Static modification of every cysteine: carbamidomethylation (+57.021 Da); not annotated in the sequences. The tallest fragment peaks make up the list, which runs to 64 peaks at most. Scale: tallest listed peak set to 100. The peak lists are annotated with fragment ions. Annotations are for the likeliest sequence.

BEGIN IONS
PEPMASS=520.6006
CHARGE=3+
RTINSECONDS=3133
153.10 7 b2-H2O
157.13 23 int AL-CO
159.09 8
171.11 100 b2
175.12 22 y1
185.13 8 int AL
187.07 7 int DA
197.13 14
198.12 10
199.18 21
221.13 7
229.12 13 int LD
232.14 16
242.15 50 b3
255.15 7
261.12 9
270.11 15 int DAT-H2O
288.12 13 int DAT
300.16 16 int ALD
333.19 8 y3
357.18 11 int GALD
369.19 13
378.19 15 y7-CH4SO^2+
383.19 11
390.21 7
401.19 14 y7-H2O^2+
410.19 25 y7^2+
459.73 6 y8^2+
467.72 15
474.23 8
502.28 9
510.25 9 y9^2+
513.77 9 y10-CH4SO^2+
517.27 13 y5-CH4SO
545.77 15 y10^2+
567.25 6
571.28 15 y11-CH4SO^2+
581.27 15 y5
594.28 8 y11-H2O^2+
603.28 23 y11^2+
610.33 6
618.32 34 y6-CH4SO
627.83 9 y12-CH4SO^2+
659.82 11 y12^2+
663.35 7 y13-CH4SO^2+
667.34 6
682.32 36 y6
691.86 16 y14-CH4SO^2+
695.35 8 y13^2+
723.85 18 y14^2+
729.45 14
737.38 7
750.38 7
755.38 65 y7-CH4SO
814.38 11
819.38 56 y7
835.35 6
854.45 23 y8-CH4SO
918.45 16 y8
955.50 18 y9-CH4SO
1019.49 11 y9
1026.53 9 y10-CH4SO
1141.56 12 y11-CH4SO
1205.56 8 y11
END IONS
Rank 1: LGALDATVHTTM[Oxidation]ASR (confidence 99%)
Monoisotopic mass: 1558.7773 Da
Precursor error: +1.7 ppm
Cleavages seen: 12 of 14
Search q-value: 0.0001
Measured neutral mass: 1558.780 Da
Residues the ladder does not order: T11-M12, A13-S14

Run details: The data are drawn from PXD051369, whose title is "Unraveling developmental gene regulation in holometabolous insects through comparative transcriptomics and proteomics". The sample was sourced from Bombyx mori. Experimental condition: material: whole animal; time: egg, freshly laid (white); stage: egg. The enzyme used for digestion was trypsin. MS2 spectra: HCD, acquired on Orbitrap Exploris 480.